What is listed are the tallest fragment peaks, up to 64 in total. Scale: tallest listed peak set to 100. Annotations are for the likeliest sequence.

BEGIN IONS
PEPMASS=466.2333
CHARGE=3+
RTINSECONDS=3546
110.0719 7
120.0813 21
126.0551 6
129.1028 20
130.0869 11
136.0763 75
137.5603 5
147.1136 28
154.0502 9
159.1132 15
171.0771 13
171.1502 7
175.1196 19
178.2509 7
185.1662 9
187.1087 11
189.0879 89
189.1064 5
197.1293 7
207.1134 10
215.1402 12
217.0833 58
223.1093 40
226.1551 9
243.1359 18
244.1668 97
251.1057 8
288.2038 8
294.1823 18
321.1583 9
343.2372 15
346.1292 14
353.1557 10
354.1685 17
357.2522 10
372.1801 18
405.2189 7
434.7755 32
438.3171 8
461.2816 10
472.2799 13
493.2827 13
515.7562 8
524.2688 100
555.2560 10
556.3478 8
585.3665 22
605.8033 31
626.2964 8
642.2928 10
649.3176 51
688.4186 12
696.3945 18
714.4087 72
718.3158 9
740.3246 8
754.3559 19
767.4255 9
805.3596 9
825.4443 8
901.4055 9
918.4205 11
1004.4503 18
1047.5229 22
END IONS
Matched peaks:
120.0813: Imm-F
129.1028: y1-H2O
130.0869: y1-NH3
136.0763: Imm-Y
147.1136: y1
159.1132: a2
187.1087: b2
294.1823: y2
405.2189: y3-NH3
493.2827: y4
515.7562: y9-NH3++
524.2688: y9++
555.2560: int. PGRED
605.8033: y10++
626.2964: int. PGREDA
649.3176: y11++
1047.5229: y9
Best candidate: VSYPGREDAQFK
Estimated confidence: 99%
Not ruled out: nothing close
PTMs: none
Formula: C62H93N17O20
Monoisotopic mass: 1395.6783 Da
Share of listed intensity explained: 35%
Source protein: MOSC domain-containing protein (CELE_F56A11.5, U4PC34)
Location: 116-127
Taxon: Caenorhabditis elegans
Measured neutral mass: 1395.678 Da
Residues whose order the peaks leave open: P4-D8, A9-Q10

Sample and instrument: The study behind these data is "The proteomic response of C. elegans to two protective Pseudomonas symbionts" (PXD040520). Taxon: Caenorhabditis elegans. The protease here was trypsin. The fragmentation method was HCD, and the measurements were made on Orbitrap Fusion Lumos.